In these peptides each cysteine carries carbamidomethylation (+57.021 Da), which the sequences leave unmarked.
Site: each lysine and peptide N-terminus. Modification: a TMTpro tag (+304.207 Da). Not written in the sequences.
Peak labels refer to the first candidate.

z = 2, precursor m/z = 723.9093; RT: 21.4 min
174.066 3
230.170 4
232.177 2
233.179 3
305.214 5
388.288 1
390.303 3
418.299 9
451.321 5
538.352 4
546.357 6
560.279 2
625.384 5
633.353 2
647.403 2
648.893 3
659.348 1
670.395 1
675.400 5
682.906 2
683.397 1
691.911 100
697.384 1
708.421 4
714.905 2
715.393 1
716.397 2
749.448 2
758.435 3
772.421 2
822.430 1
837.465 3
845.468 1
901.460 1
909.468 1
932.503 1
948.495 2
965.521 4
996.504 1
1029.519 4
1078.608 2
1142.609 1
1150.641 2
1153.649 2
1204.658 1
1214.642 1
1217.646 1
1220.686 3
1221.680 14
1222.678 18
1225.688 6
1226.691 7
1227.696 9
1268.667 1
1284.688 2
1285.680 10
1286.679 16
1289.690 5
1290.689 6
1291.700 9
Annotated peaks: 451.321 y1, 538.352 y2, 625.384 y3, 772.421 y4, 901.460 y5, 1029.519 y6, 418.299 b1, 546.357 b2, 675.400 b3, 822.430 b4, 909.468 b5, 996.504 b6, 708.421 y4-CH4SO, 837.465 y5-CH4SO, 965.521 y6-CH4SO, 758.435 b4-CH4SO, 845.468 b5-CH4SO, 932.503 b6-CH4SO, 390.303 a1, 647.403 a3, 691.911 p-CH4SO²⁺, 714.905 p-H2O²⁺, 715.393 p-NH3²⁺, 305.214 tag ion
Possible identities:
- LQEM[Oxidation]SSK (secure, 99%)
Modifications: oxidation on M4
Formula: C49[13C]14H109N11[15N]4O20S
Error: -0.3 ppm
Explained intensity: 54%
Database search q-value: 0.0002
Protein: Fatty acid synthase (Fasn, P19096)
Position in protein: 2181-2187
Protein's organism: Mus musculus
Order taken from the database: none

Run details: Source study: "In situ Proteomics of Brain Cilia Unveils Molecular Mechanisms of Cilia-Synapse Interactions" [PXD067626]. Derived from Mus musculus. Recorded for this sample: extract: streptavidin-enriched biotinylated proteins; fraction: fraction 6. Peptides were generated by digestion with trypsin. Ions fragmented via HCD.